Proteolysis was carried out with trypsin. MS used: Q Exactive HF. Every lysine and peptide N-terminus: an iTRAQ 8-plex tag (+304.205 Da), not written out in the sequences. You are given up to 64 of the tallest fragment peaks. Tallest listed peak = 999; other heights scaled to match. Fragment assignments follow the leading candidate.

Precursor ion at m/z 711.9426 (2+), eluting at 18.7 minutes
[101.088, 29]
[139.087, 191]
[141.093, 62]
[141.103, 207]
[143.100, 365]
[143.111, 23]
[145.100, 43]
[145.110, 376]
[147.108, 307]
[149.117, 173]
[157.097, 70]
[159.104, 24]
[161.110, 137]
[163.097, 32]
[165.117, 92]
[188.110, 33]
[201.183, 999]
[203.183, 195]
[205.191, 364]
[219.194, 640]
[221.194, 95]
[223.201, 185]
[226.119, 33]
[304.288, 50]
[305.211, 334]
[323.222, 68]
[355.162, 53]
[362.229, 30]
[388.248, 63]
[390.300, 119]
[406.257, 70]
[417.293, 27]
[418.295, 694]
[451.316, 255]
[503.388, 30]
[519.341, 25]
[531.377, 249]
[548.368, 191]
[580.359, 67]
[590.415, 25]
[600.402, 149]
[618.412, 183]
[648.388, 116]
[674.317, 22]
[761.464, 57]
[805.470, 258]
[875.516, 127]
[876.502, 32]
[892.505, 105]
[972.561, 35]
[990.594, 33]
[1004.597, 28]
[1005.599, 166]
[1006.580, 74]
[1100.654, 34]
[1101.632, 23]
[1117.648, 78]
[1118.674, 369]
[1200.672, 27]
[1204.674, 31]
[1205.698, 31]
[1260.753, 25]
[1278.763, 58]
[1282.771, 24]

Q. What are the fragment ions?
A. [(418.295, "b1"), (305.211, "tag ion"), (805.470, "y4"), (451.316, "y1"), (531.377, "b2"), (618.412, "b3"), (1005.599, "y6"), (600.402, "b3-H2O"), (390.300, "a1"), (892.505, "y5"), (580.359, "y2"), (355.162, "internal PQE"), (972.561, "b6"), (503.388, "a2"), (590.415, "a3")]

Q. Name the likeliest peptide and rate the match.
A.
#1 LLSPQEK	90%

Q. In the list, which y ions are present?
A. y1, y2, y4, y5 and y6.

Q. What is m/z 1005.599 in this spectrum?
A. The peak at m/z 1005.599 is y6: the last 6 residues (LSPQEK), charge 1+.

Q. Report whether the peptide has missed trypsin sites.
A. No site was missed.

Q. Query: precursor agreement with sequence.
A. Using the theoretical m/z of 711.9424, one obtains an error of +0.2 ppm.